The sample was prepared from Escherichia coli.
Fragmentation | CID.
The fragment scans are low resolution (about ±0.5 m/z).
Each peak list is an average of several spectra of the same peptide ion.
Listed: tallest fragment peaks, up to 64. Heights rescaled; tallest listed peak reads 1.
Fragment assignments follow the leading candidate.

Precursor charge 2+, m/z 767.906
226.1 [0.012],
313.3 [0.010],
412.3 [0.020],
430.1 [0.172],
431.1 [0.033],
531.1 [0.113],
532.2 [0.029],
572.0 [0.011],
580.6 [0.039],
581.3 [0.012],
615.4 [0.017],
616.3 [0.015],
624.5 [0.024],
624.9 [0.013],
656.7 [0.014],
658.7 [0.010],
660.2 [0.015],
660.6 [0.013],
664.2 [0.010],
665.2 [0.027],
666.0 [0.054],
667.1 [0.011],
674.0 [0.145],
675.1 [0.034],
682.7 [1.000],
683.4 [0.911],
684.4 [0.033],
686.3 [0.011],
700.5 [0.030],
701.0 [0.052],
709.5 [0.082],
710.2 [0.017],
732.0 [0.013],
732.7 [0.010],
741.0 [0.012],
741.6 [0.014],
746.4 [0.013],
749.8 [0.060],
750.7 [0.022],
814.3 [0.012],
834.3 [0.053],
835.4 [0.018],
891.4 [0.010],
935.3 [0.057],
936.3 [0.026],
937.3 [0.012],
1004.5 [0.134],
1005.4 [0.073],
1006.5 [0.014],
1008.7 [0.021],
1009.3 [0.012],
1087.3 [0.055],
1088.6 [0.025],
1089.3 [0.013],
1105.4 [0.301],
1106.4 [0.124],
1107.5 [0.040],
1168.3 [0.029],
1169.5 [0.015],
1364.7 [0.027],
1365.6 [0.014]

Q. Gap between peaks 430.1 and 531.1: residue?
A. With a residue mass of 101.0, threonine (T) matches the gap of 101.0.

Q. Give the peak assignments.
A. y4 430.1, y5 531.1, y11 1168.3, y13 2+ 682.7, b8 834.3, b10 1004.5, b11 1105.4, b14 2+ 709.5, y13-H2O 2+ 674.0, b11-H2O 1087.3, y4 iso1 431.1, y5 iso1 532.2, b8 iso1 835.4, b10 iso1 1005.4, b11 iso1 1106.4, y11 iso1 1169.5

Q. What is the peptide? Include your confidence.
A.
#1 AVPVC[+57.0215]GHLGLTPQSV	0.99

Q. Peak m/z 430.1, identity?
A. m/z 430.1 is y4: the last 4 residues (PQSV), charge 1+.

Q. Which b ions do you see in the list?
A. b8, b10, b11 and b14.

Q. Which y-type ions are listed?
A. y4, y5, y11 and y13.